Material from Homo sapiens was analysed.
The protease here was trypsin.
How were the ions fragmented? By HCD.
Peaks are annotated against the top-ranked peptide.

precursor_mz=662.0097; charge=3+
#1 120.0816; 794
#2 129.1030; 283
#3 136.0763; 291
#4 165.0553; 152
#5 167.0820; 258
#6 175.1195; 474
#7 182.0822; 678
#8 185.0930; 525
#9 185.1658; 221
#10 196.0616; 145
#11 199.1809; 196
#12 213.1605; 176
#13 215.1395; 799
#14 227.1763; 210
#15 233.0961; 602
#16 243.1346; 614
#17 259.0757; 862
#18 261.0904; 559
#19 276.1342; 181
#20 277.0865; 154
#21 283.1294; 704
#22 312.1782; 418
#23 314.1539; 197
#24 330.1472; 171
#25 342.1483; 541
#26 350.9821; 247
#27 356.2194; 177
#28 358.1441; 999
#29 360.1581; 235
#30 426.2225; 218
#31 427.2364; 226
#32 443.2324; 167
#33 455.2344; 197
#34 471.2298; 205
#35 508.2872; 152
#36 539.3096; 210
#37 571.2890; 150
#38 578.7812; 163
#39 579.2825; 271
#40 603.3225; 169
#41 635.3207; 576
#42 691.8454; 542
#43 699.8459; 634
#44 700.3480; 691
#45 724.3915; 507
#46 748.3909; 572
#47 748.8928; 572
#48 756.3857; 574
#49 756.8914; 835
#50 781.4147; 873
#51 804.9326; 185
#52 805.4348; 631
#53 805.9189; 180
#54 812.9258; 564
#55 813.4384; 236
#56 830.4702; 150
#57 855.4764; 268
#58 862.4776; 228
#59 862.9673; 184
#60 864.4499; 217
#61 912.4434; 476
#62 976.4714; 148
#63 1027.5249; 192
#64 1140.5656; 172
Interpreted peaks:
- 175.1195: y1 +R
- 312.1782: y2 +H
- 426.2225: y3 +N
- 539.3096: y4 +L
- 781.4147: y6 +NQ
- 1027.5249: y8 +VM[Oxidation]
- 578.7812: y9²⁺ +E
- 635.3207: y10²⁺ +I
- 699.8459: y11²⁺ +E
- 756.3857: y12²⁺ +L
- 812.9258: y13²⁺ +L
- 862.4776: y14²⁺ +V
- 261.0904: b2 +EM
- 360.1581: b3 +V
- 864.4499: y7-CH4SO
- 603.3225: y10-CH4SO²⁺
- 724.3915: y12-CH4SO²⁺
- 830.4702: y14-CH4SO²⁺
- 342.1483: b3-H2O
- 455.2344: b4-H2O
- 233.0961: a2
- 356.2194: internal LLE
- 700.3480: y11²⁺+i
- 756.8914: y12²⁺+i
Suggested sequence: EMVLLEIEVM[Oxidation]NQLNHR
Confidence in the match: leaning
Could also be: EM[Oxidation]VLLEIEVMNQLNHR - doubtful
The doubt is over which residue is modified.
Species: Homo sapiens | Neutral mass: 1983.007 Da